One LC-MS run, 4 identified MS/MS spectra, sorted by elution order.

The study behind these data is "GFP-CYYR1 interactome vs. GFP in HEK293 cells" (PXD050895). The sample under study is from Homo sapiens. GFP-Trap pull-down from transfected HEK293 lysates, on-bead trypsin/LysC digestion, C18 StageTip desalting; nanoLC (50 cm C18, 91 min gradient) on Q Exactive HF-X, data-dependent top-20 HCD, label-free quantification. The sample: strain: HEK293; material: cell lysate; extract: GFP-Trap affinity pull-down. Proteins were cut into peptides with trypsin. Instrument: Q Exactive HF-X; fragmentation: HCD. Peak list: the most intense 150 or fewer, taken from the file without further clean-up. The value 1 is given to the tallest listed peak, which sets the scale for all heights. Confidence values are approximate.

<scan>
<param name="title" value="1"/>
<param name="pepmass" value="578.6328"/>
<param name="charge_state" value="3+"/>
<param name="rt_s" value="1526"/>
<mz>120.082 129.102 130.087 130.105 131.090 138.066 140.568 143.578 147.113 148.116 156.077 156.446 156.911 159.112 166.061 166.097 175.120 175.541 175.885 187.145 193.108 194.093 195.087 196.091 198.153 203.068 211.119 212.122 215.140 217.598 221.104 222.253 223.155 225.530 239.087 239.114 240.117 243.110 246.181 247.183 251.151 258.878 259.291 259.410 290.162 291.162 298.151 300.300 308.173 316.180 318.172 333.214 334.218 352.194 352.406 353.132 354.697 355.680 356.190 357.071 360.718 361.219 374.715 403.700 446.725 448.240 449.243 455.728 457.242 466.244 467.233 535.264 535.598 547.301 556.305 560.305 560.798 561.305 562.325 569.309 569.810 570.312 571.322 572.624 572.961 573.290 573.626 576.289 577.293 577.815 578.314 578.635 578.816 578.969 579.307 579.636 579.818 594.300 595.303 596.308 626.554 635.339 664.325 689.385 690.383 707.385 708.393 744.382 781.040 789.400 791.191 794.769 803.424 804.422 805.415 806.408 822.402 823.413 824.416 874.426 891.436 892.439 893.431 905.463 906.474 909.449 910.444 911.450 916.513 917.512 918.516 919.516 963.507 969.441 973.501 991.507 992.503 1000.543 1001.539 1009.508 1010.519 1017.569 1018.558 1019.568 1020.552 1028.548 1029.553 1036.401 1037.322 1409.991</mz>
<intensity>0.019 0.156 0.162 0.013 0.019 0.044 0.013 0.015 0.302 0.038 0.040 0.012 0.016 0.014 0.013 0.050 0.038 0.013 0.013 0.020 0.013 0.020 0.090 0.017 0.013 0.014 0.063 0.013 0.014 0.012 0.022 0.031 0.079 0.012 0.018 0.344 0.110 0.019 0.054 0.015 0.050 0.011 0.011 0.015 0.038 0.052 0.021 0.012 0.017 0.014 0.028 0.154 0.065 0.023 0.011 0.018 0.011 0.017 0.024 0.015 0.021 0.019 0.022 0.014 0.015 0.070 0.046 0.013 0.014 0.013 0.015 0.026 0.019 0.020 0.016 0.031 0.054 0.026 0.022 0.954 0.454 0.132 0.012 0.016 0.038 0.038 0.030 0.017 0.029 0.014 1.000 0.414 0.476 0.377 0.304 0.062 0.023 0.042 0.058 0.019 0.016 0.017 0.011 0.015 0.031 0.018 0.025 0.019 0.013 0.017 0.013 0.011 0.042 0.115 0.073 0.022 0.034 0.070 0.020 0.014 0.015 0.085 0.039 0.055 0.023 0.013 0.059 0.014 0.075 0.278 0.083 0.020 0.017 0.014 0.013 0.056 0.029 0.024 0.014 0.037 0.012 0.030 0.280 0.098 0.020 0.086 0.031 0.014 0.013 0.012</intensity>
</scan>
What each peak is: {"175.120": "y1 +R", "291.162": "y4²⁺ +SYR", "355.680": "y5²⁺ +E", "664.325": "y10²⁺", "251.151": "b2 +LH", "635.339": "b5 +RNN", "318.172": "b5²⁺", "374.715": "b6²⁺ +I", "969.441": "y7-NH3", "223.155": "a2", "572.624": "p-H2O³⁺", "572.961": "p-NH3³⁺", "578.635": "p³⁺", "120.082": "imm(F)", "573.290": "p-NH3³⁺ M+1", "573.626": "p-NH3³⁺ M+2", "578.969": "p³⁺ M+1", "579.307": "p³⁺ M+2"}
Candidate peptides: {"LHRNNIFEESYRR": "fairly high"}
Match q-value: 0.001
Protein's organism: Homo sapiens
Likely also present: HTLNQIDSVK/2 at m/z 577.81, with y1 147.113, b2 239.114, y2 246.181, y3 333.214, y4 448.240, b4 466.244, b5 594.300, y6 689.385, b6 707.385, y7 803.424, b8 909.449, y8 916.513

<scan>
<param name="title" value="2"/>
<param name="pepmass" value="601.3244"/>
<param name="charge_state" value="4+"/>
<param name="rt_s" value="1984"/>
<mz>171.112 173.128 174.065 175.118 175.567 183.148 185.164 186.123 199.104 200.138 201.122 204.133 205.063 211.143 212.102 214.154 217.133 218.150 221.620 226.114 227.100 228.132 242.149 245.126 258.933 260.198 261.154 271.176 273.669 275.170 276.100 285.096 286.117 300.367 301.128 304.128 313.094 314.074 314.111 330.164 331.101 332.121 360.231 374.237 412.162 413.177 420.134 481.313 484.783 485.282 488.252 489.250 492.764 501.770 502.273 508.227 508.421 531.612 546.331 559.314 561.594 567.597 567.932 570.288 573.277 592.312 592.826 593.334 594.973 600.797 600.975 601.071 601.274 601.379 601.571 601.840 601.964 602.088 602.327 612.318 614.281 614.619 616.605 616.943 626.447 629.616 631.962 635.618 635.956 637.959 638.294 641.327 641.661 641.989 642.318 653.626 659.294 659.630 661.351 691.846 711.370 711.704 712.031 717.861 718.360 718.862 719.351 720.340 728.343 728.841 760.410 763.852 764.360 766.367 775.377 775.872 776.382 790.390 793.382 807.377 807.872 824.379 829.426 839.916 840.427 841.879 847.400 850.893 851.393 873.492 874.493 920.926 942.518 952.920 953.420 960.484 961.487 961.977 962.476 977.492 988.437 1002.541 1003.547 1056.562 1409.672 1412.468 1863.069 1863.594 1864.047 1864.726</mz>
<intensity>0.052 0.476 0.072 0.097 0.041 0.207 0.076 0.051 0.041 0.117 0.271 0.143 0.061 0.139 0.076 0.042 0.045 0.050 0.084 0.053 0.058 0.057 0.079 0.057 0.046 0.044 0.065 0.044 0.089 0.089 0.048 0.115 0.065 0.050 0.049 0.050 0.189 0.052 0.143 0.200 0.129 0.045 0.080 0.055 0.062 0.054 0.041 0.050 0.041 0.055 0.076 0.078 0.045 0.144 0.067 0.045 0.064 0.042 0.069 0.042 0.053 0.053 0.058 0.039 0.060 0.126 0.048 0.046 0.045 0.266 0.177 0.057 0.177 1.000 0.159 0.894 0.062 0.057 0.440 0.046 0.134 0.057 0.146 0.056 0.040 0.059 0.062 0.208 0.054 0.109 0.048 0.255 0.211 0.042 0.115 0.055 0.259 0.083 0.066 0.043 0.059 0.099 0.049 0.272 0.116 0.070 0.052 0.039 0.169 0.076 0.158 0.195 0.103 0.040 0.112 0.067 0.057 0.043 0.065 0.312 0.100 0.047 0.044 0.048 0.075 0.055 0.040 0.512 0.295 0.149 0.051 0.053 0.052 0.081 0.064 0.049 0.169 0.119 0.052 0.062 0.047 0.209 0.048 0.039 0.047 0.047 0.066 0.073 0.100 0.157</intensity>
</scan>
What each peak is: {"204.133": "y2 +GK", "275.170": "y3 +A", "374.237": "y4 +V", "559.314": "y7 +GGA", "840.427": "y10 +SGH", "977.492": "y11 +H", "489.250": "y11²⁺", "612.318": "y13²⁺ +FV", "717.861": "y15²⁺ +PN", "775.377": "y16²⁺ +D", "961.487": "y19²⁺ +PFK", "641.327": "y19³⁺", "711.370": "y21³⁺ +PL", "271.176": "b3 +AAK", "481.313": "b5 +PL", "484.783": "b9²⁺", "186.123": "y2-H2O", "766.367": "y16-H2O²⁺", "641.661": "y19³⁺ M+1", "711.704": "y21³⁺ M+1", "718.360": "y15²⁺ M+1", "718.862": "y15²⁺ M+2", "775.872": "y16²⁺ M+1"}
Candidate peptides: {"AAKPLPFKDPNFVHSGHGGAVAGK": "fairly high"}
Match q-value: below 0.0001
Protein's organism: Homo sapiens

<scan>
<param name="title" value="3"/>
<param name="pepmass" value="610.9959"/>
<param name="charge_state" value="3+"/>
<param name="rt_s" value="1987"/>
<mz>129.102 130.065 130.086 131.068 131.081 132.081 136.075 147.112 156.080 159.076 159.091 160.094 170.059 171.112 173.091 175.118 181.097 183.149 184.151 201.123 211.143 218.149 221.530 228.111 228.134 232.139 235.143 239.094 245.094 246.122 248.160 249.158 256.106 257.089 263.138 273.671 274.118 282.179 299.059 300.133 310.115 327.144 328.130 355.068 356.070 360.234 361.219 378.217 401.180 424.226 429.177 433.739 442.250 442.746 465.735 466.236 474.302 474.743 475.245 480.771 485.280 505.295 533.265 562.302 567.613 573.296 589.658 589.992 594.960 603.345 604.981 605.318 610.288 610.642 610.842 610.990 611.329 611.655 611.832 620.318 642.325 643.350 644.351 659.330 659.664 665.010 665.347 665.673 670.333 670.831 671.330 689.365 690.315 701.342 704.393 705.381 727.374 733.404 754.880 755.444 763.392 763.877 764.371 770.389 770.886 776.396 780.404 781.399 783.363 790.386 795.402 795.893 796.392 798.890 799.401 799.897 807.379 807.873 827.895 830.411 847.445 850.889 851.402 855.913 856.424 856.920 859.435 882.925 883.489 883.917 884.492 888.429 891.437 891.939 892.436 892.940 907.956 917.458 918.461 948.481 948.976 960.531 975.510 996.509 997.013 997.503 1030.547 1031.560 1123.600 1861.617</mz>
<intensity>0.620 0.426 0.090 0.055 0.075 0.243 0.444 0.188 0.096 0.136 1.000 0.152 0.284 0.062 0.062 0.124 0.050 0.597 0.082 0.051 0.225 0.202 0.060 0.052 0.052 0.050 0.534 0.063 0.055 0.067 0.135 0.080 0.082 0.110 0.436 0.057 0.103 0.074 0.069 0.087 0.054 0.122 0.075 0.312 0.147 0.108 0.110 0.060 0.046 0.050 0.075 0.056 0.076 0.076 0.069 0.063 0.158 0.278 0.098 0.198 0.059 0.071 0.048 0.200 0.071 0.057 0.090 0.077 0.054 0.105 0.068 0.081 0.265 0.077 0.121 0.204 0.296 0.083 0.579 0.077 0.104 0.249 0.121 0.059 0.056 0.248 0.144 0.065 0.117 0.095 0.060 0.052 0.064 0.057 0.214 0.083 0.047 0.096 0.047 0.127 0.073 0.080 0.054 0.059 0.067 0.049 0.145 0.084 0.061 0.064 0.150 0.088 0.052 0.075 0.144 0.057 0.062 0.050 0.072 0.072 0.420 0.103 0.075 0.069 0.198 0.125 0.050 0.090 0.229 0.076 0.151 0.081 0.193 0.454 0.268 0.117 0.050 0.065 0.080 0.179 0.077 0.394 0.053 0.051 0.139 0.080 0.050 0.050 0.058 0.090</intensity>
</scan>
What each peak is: {"175.118": "y1 +R", "361.219": "y3 +VS", "474.302": "y4 +I", "603.345": "y5 +E", "704.393": "y6 +T", "948.481": "y8 +PM[Oxidation]", "474.743": "y8²⁺", "795.402": "y13²⁺", "573.296": "y14³⁺ +K", "755.444": "b6", "883.489": "b7 +Q", "442.250": "b7²⁺", "442.746": "y8-CH4SO²⁺", "465.735": "y8-H2O²⁺", "433.739": "b7-NH3²⁺", "670.333": "b11-H2O²⁺", "727.374": "b12-NH3²⁺", "466.236": "y8-H2O²⁺ M+1", "475.245": "y8²⁺ M+1", "670.831": "b11-H2O²⁺ M+1", "671.330": "b11-H2O²⁺ M+2", "884.492": "b7 M+1"}
Candidate peptides: {"LKERLDQPM[Oxidation]TEIVSR": "fairly high"}
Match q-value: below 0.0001
Protein's organism: Homo sapiens
Likely also present: VYINLDKETK/2 at m/z 611.84, with y1 147.112, y2 248.160, b2 263.138, y4 505.295, y6 733.404, y7 847.445, y8 960.531, b8 975.510, y9 1123.600

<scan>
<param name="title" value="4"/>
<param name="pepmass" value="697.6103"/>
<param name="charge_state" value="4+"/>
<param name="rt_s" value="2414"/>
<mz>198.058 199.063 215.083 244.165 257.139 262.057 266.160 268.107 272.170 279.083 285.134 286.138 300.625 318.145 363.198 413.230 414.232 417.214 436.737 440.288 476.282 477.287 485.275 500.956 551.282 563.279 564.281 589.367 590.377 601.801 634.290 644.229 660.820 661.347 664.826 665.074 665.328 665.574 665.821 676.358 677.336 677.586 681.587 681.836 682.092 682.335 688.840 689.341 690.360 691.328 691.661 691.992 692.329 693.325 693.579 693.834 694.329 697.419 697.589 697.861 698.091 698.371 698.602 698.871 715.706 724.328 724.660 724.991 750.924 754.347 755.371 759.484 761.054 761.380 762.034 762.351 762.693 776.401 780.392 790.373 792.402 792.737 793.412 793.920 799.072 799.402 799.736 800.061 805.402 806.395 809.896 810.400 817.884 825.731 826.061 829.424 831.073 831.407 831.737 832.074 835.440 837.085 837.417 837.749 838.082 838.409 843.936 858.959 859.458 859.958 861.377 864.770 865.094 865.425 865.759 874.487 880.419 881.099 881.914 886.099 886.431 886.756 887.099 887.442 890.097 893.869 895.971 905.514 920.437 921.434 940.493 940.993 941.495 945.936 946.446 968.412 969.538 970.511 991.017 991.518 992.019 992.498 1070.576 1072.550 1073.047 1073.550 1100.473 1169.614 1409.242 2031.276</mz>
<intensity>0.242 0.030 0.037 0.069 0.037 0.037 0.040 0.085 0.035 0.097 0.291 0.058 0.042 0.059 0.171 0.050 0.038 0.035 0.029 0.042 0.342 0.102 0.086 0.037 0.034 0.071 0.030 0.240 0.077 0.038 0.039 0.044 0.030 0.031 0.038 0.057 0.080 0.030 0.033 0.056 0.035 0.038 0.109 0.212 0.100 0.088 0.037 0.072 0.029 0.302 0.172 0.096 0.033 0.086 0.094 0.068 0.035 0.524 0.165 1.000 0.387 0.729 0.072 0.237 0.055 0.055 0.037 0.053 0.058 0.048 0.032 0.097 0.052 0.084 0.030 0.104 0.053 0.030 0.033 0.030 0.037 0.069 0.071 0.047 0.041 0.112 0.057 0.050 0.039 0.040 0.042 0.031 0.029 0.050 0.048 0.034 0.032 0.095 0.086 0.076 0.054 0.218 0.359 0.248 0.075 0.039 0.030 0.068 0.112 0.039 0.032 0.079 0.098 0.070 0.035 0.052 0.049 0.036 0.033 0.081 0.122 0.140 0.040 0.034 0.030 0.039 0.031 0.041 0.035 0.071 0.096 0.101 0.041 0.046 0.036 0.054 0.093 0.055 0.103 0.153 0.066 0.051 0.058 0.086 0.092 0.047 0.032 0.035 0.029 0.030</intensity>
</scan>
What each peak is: {"244.165": "y4²⁺", "436.737": "y7²⁺ +HTM[Oxidation]", "1070.576": "y9 +TP", "1169.614": "y10 +V", "793.412": "y14²⁺", "843.936": "y15²⁺ +T", "792.402": "y21³⁺", "285.134": "b2 +FH", "413.230": "b3 +K", "551.282": "b9²⁺", "601.801": "b10²⁺ +T", "809.896": "b14²⁺", "881.099": "b23³⁺", "905.514": "y8-CH4SO", "835.440": "y15-NH3²⁺", "257.139": "a2", "286.138": "b2 M+1", "792.737": "y21³⁺ M+1", "793.920": "y14²⁺ M+1", "810.400": "b14²⁺ M+1"}
Candidate peptides: {"FHKPGENYKTPGYVVTPHTM[Oxidation]NLLK": "fairly high"}
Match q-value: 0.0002
Protein's organism: Homo sapiens
Likely also present: M[Oxidation]MNGGHYTYSENRVEKDGLILTSR/4 at m/z 697.58, with b2 279.083, y3 363.198, y4 476.282, y5 589.367, b6 644.229